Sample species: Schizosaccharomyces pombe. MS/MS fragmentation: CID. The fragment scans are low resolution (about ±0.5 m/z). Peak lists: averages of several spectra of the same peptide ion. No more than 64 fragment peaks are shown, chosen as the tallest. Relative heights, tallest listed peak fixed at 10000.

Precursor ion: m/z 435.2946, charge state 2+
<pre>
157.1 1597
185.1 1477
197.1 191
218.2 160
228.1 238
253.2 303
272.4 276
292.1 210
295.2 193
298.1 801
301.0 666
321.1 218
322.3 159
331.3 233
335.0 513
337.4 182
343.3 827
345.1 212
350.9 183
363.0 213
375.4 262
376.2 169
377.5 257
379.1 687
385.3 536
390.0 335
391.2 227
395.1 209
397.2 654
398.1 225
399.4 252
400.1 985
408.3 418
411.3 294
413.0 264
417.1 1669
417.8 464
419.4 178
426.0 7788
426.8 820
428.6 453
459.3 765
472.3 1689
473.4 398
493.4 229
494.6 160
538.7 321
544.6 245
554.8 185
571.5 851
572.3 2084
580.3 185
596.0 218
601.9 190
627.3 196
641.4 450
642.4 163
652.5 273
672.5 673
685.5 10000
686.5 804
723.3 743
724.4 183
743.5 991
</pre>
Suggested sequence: AILIQIAK
Confidence in the match: 99%
PTMs: none | Formula: C41H76N10O10 | Monoisotopic mass: 868.5746 Da | Bond coverage: 7 of 7 | Taxon: Schizosaccharomyces pombe
What each peak is:
331.3  y3
459.3  y4
572.3  y5
685.5  y6
343.3  y6++
400.1  y7++
185.1  b2
298.1  b3
411.3  b4
652.5  b6
723.3  b7
157.1  a2
426.0  prec-H2O++
686.5  y6 isotope
724.4  b7 isotope